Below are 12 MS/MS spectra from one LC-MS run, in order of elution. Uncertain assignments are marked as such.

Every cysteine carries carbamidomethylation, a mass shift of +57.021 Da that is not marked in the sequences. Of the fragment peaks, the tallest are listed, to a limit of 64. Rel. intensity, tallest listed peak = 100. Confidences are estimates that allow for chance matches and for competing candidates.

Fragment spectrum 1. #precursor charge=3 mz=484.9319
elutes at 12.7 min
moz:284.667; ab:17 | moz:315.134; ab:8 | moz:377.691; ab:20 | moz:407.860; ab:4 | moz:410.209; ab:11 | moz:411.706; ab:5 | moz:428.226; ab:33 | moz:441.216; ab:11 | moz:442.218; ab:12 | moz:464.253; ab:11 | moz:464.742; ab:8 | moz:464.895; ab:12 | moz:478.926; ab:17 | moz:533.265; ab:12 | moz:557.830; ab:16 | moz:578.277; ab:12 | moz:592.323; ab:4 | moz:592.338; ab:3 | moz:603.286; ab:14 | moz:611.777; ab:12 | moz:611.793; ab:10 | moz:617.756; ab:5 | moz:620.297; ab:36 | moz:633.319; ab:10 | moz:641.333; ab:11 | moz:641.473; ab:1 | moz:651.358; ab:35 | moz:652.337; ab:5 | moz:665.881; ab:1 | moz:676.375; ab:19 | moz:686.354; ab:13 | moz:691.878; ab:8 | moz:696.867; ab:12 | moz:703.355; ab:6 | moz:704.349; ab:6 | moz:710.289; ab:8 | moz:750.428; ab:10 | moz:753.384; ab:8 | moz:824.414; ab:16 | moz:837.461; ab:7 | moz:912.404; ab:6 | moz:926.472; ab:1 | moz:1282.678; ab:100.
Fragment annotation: 441.216 y3, 478.926 precursor-H2O^3, 651.358 y5, 703.355 b7, 750.428 y6, 837.461 y7, 1282.678 y11
Best hit: AVTTDKSVPLEHR [high]
Mods: none
Calculated mass: 1451.7732 Da
Matched intensity: 32%
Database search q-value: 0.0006

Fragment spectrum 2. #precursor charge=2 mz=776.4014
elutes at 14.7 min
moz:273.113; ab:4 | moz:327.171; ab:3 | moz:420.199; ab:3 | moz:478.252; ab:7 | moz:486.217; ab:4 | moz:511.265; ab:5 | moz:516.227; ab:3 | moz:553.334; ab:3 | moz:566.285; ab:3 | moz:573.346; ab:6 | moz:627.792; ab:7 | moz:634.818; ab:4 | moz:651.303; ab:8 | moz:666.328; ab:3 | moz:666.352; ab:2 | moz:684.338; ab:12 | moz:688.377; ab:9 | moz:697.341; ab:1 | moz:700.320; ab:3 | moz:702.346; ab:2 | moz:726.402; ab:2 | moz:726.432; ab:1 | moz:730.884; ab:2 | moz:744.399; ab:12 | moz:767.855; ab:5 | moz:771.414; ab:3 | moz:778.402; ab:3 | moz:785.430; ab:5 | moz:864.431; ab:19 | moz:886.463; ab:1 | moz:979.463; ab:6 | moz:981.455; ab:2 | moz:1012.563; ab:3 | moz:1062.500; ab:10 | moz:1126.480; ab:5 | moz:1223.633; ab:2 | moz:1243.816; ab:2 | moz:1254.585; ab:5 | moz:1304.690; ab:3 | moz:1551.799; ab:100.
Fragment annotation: 478.252 y4, 516.227 int. PTTSE, 573.346 b5, 627.792 y11^2, 666.328 y6, 684.338 y12^2, 688.377 b6, 744.399 precursor-CH4SO^2, 785.430 b7, 864.431 y8, 886.463 b8, 979.463 y9, 1062.500 y10-CH4SO, 1126.480 y10, 1254.585 y11, 1551.799 precursor
Best hit: ALLKM[+15.9949]DPTTSETTK [very high]
Mods: oxidation on M5
Calculated mass: 1550.7862 Da
Matched intensity: 74%
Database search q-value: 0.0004

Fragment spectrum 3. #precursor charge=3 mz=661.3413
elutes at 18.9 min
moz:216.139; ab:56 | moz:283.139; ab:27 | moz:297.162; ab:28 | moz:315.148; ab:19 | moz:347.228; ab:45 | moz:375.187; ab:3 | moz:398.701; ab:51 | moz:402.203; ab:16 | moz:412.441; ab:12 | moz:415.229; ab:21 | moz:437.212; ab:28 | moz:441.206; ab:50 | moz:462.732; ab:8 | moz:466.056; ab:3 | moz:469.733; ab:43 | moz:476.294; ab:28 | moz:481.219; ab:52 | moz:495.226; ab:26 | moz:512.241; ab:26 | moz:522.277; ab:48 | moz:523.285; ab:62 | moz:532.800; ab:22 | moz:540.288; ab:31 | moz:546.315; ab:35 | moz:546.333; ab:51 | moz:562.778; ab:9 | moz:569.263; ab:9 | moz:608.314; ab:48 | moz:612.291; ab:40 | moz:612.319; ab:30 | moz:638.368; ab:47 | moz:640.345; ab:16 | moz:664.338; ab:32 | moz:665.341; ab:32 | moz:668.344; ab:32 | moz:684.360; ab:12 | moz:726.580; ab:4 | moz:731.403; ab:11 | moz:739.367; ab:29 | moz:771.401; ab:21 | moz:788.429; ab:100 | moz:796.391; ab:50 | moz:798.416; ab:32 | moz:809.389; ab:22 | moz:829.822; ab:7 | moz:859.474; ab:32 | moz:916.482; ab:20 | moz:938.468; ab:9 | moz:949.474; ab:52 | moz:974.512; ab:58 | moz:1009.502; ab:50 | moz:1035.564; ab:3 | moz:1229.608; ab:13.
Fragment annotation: 347.228 y3, 415.229 int. AQSK, 437.212 b6-H2O, 441.206 int. PAGSGA, 512.241 b7, 546.333 y5, 664.338 b9-H2O, 731.403 y8, 771.401 y9-NH3, 788.429 y9, 859.474 y10, 916.482 y11, 938.468 b13, 1009.502 b14, 1229.608 y16
Best hit: AAPAGSGAVAGAGAGGAGGGAAQSKL [high]
Mods: none
Calculated mass: 1980.9977 Da
Matched intensity: 32%
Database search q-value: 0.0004

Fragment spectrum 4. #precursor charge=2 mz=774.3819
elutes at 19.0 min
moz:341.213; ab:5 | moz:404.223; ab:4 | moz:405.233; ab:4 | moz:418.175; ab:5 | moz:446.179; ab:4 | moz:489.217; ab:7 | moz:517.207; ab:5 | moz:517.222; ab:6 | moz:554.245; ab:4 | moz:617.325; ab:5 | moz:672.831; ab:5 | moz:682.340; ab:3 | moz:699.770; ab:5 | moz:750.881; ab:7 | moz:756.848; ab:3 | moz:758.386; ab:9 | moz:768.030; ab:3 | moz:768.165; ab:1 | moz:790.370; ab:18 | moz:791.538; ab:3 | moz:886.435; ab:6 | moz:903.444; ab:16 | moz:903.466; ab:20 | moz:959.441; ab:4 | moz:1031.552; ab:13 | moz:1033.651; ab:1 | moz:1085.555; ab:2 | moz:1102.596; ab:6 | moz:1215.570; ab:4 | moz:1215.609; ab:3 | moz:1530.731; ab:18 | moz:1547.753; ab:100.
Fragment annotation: 404.223 y4, 418.175 a4, 446.179 b4, 489.217 a5, 517.207 b5, 617.325 y11^2, 672.831 y12-H2O^2, 758.386 b7, 790.370 y7, 886.435 b8, 903.444 y8, 1031.552 y9, 1085.555 y10-NH3, 1102.596 y10, 1215.570 b11, 1215.609 y11-H2O, 1547.753 precursor
Best hit: NAEMAKLQEEASAR [very high]
Mods: none
Calculated mass: 1546.7410 Da
Matched intensity: 71%
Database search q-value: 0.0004

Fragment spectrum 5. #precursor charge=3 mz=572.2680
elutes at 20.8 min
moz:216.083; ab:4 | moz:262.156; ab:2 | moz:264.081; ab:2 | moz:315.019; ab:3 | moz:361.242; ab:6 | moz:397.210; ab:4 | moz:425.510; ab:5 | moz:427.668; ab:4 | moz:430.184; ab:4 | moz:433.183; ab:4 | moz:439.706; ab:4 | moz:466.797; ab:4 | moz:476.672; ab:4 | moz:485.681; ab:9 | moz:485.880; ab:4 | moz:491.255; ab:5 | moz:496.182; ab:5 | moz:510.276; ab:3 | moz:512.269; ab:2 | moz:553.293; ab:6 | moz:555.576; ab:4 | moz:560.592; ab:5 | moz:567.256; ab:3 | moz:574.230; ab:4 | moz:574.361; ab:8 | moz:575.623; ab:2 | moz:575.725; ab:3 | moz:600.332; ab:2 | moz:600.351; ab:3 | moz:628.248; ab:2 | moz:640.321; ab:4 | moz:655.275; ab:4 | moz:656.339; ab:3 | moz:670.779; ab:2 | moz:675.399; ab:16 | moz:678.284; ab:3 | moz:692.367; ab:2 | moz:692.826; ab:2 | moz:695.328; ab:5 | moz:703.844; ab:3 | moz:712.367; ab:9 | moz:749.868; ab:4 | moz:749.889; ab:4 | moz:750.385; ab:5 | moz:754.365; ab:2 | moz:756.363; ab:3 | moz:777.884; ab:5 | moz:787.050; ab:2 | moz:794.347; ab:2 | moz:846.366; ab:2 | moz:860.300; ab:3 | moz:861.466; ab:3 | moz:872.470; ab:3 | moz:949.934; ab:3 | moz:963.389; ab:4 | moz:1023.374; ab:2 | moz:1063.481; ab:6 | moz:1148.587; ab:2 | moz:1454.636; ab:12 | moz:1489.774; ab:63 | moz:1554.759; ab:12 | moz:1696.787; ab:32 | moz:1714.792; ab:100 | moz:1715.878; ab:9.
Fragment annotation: 264.081 a2, 361.242 y3, 427.668 b6^2, 476.672 b7-NH3^2, 574.361 y5, 628.248 b10^2, 675.399 y6, 703.844 y12-NH3^2, 712.367 y12^2, 777.884 y13^2, 861.466 y8, 1023.374 b8-NH3, 1554.759 y13, 1714.792 precursor
Best hit: CMDRYQDATNVITK [very high]
Mods: only the fixed ones
Calculated mass: 1713.7814 Da
Matched intensity: 39%
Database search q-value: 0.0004

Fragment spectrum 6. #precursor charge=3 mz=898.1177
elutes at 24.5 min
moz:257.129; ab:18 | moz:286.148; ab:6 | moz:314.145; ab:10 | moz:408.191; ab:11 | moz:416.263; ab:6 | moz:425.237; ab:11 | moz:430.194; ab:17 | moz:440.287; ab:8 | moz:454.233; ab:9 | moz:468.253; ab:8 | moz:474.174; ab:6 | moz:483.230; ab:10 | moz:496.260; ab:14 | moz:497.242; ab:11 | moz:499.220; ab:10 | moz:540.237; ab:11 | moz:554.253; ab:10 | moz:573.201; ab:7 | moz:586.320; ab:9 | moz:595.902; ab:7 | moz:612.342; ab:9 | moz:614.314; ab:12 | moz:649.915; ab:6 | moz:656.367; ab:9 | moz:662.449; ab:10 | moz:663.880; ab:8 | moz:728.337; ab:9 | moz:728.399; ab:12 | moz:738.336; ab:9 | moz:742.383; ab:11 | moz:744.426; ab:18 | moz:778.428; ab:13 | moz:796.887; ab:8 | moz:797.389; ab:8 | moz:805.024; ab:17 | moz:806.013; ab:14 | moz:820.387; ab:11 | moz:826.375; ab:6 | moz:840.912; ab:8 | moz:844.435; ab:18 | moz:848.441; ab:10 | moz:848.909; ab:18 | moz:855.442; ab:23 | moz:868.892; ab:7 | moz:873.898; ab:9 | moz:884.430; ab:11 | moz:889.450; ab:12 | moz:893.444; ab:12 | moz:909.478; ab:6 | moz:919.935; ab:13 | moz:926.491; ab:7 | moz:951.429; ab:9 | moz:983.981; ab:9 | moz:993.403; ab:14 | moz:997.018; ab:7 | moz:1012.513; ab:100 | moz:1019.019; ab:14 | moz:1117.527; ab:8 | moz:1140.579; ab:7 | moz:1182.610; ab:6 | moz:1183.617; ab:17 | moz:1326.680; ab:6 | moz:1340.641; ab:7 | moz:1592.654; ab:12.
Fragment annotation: 286.148 y3-NH3, 314.145 int. QGQ, 425.237 b4-H2O, 656.367 b7, 844.435 y10, 855.442 b9, 909.478 b10-NH3, 926.491 b10, 1012.513 y12, 1140.579 y14, 1182.610 b13
Best hit: ILSEAAAAQAAGQGQGQGAPAGEAAAAAGAR [low]

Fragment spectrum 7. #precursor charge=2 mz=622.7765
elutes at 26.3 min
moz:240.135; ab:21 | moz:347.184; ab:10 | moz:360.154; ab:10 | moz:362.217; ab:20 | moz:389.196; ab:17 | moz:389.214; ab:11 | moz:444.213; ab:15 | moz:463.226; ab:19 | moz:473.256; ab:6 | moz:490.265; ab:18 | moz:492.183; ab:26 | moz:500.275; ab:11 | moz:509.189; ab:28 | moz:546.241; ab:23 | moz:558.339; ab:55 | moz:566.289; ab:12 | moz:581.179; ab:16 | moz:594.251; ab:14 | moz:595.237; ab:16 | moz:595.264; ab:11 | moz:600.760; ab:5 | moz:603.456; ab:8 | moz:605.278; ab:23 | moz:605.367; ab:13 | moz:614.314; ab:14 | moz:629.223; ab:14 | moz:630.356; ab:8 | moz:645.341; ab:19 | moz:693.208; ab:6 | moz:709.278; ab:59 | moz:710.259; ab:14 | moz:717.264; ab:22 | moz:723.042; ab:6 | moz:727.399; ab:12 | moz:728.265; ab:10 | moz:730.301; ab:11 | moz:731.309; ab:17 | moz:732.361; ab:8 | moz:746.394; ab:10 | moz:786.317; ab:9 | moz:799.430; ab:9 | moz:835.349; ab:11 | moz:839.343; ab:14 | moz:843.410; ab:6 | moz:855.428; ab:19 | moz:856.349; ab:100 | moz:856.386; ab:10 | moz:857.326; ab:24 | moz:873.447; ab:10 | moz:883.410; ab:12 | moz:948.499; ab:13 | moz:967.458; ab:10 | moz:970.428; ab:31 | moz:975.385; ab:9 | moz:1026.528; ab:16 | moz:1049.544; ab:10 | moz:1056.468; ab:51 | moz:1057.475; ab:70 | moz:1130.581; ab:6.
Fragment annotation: 389.196 b4, 594.251 y5, 709.278 y6, 856.349 y7, 1056.468 y9
Best hit: STSLFDNDMSK [high]
Mods: none
Calculated mass: 1243.5391 Da
Matched intensity: 22%
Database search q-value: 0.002

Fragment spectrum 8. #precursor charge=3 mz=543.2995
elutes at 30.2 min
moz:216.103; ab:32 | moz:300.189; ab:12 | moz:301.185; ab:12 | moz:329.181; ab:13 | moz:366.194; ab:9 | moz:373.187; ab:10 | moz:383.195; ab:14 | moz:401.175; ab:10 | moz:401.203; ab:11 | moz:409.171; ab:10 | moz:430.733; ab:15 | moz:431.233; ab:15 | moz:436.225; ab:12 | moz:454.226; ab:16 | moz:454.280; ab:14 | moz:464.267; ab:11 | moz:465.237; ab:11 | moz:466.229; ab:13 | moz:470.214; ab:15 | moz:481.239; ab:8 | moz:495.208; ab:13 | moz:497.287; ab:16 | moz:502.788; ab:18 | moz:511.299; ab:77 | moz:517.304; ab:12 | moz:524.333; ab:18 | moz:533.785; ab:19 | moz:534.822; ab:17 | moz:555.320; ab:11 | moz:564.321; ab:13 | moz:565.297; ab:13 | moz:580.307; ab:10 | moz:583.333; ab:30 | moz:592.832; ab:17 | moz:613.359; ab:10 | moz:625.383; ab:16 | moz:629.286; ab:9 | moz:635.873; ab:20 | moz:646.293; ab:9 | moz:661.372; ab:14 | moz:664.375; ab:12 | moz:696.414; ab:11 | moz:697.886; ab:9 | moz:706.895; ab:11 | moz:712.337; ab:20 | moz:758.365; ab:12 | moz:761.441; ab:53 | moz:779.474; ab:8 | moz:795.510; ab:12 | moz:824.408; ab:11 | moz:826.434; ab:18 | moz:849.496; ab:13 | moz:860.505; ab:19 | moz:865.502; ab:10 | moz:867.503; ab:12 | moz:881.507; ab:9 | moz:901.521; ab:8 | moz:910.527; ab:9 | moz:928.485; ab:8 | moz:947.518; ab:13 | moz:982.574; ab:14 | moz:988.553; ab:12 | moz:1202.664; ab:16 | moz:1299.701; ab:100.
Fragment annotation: 300.189 y3-NH3, 301.185 a3, 329.181 b3, 409.171 int. GYTS, 454.280 y4, 465.237 b5-H2O, 466.229 b5-NH3, 511.299 y5, 564.321 y11-H2O^2, 592.832 y12-H2O^2, 629.286 b6-NH3, 664.375 y7-NH3, 697.886 y14-H2O^2, 706.895 y14^2, 881.507 y9, 982.574 y10, 1202.664 y12, 1299.701 y13
Best hit: SQLPGYTSIVAGHVAK [high]
Mods: none
Calculated mass: 1626.8730 Da
Matched intensity: 36%
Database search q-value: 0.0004

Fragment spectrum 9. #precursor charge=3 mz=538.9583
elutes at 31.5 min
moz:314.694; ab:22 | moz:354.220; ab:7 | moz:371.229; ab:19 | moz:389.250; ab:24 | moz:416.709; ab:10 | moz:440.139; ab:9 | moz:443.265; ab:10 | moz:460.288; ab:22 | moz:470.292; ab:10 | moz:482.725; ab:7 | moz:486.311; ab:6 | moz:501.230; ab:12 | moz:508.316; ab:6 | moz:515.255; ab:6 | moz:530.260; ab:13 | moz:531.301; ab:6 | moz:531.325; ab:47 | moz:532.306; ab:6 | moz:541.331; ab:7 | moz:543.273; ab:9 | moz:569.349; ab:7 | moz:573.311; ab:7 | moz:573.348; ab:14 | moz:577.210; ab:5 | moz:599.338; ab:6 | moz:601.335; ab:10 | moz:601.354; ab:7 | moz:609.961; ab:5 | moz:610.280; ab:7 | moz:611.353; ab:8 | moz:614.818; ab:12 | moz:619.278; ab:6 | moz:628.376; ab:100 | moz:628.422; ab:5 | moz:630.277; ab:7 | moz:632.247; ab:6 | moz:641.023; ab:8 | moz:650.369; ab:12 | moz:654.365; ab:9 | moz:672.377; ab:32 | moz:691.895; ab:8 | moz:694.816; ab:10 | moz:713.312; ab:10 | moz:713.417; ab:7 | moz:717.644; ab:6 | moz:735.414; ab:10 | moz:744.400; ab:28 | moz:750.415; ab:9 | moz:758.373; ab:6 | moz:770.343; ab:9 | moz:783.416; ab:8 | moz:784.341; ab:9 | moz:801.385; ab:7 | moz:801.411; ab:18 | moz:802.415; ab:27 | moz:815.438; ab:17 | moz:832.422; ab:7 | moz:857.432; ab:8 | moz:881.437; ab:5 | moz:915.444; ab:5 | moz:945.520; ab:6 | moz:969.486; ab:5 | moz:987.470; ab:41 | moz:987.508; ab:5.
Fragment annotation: 314.694 y6^2, 371.229 b3, 389.250 y3, 443.265 y4-NH3, 460.288 y4, 470.292 b4, 531.325 y5, 601.335 b5, 611.353 y6-NH3, 628.376 y6, 654.365 b6-H2O, 672.377 b6, 783.416 b7-H2O, 801.411 b7, 969.486 b9-H2O, 987.470 b9
Best hit: KLEVMAEADPAALTR [very high]
Mods: none
Calculated mass: 1613.8447 Da
Matched intensity: 48%
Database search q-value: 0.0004

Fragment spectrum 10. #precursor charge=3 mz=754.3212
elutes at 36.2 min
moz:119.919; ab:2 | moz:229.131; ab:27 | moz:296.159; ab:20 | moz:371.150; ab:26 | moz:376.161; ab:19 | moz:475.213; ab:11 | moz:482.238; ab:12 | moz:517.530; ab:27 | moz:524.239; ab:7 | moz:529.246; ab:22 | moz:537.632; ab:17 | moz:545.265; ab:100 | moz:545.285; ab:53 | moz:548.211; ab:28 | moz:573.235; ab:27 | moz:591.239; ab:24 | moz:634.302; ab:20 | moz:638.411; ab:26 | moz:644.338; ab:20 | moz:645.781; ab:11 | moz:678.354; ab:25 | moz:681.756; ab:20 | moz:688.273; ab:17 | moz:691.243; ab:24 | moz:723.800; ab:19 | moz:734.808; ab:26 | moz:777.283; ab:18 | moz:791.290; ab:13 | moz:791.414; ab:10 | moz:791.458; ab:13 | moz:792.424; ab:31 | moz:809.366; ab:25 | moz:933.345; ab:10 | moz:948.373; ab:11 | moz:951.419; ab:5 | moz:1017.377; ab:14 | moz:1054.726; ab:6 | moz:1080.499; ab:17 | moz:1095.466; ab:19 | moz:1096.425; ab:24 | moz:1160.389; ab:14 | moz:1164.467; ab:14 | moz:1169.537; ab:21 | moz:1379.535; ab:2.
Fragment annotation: 229.131 y2-NH3, 545.265 y5, 573.235 b5, 644.338 y6, 688.273 b6, 791.414 y7, 948.373 b8, 951.419 y8, 1164.467 b10-H2O
Best hit: CVQNADMEFSQCFVPDSAR [high]
Mods: only the fixed ones
Calculated mass: 2259.9347 Da
Matched intensity: 26%
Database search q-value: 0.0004

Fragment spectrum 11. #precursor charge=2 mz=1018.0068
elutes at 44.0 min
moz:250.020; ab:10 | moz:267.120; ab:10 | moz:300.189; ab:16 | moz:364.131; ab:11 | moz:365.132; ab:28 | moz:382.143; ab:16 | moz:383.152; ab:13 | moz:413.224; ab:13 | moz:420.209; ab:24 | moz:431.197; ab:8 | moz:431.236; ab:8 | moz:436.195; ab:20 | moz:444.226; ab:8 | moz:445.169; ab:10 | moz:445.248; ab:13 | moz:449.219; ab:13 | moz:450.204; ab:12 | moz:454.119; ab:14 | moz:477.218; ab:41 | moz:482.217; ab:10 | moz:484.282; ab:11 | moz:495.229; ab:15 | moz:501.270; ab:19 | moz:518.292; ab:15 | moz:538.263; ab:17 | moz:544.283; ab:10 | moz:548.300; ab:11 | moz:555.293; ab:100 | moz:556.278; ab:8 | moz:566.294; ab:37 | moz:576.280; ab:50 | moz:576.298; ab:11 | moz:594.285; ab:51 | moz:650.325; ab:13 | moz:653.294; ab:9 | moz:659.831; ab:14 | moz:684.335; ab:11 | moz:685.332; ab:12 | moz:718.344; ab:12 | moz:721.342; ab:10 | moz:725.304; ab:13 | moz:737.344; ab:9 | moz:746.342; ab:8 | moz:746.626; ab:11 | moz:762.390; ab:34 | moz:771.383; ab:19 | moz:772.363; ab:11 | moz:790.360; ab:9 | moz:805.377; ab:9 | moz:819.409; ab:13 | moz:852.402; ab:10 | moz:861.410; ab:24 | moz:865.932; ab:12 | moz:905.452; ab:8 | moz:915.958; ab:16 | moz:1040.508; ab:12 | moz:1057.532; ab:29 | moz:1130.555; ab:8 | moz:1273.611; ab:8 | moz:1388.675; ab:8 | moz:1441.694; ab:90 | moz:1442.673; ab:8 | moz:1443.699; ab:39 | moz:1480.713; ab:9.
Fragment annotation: 267.120 a2, 364.131 b3-H2O, 382.143 b3, 431.236 int. MSLV, 477.218 b4-H2O, 495.229 b4, 538.263 y5-NH3, 555.293 y5, 576.280 b5-H2O, 594.285 b5, 684.335 y6, 721.342 y13^2, 762.390 b7, 1040.508 y9-NH3, 1057.532 y9, 1273.611 y11, 1441.694 y13, 1480.713 b13
Best hit: YMSLVPADTPYLEPPEGR [high]
Mods: none
Calculated mass: 2033.9768 Da
Matched intensity: 45%
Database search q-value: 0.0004

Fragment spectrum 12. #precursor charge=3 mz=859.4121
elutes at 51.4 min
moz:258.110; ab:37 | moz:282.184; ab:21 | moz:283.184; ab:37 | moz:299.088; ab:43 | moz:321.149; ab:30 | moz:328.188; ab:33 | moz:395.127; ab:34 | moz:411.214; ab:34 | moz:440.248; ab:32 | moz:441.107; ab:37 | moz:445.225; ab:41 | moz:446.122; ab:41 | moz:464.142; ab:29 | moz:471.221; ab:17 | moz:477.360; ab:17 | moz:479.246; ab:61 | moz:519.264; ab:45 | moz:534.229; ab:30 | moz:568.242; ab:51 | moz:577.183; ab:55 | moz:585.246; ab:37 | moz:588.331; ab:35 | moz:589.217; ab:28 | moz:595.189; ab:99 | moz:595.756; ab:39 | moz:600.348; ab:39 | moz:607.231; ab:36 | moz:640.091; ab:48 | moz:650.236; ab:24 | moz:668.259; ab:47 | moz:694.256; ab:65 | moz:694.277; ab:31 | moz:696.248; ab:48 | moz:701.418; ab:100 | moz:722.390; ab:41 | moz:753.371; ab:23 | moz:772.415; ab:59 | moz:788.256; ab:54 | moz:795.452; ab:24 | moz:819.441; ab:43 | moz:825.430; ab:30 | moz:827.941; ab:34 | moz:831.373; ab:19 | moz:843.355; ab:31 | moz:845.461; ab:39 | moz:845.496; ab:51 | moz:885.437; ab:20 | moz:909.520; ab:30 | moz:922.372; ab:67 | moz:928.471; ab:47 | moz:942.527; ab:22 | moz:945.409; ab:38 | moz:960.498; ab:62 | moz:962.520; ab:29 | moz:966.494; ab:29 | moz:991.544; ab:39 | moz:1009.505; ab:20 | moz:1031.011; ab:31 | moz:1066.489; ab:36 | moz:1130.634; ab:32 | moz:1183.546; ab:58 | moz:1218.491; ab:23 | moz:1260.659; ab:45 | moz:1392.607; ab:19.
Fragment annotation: 258.110 int. AEG, 282.184 int. PLA, 328.188 int. VEV, 464.142 b4, 577.183 b5-H2O, 588.331 y6, 595.189 b5, 694.256 b6, 701.418 y7, 722.390 y15^2, 827.941 y17^2, 845.461 y9, 922.372 b8, 960.498 y10, 991.544 y20^2
Best hit: SDCTMVEVNPLAEGLDGSLIAADAK [high]
Mods: only the fixed ones
Calculated mass: 2575.2146 Da
Matched intensity: 30%
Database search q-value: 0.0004

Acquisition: Sampled organism(s): Chlamydomonas reinhardtii. Peptides were generated by digestion with trypsin. Recorded on Q Exactive.